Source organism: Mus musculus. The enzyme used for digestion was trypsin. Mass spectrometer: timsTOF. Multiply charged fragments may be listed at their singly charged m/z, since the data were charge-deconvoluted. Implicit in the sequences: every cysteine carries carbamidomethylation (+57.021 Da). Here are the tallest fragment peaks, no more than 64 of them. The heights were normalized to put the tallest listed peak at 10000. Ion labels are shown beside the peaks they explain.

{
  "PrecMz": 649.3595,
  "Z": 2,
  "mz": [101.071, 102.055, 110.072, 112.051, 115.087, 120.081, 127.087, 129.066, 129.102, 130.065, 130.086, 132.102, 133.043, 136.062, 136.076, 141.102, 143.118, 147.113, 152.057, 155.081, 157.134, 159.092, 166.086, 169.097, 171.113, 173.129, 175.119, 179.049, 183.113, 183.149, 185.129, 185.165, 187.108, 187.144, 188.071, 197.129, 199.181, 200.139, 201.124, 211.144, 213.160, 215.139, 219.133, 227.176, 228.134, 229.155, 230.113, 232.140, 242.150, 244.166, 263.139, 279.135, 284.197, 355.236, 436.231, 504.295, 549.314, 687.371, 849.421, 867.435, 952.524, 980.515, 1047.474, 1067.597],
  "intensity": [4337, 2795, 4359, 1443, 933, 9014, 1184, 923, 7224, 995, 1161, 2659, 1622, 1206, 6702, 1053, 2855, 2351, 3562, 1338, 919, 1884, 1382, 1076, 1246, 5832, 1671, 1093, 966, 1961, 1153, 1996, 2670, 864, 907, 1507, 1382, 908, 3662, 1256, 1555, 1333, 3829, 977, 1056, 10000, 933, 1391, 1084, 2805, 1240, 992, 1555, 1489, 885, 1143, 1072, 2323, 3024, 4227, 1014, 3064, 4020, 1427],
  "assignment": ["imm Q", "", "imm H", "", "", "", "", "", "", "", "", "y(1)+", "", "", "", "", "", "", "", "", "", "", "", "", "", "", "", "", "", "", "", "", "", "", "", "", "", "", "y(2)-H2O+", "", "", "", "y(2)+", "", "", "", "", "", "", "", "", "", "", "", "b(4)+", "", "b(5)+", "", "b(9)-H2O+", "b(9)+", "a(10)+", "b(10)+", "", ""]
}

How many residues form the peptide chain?
Residue count: 13.

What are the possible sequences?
{"HAQVISSSGIVSL": "almost certain, 99%"}

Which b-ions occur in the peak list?
b4, b5, b9 and b10.

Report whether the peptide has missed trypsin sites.
Zero missed sites.

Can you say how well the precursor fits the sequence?
The deviation from the calculated m/z of 649.3592 is +0.5 ppm.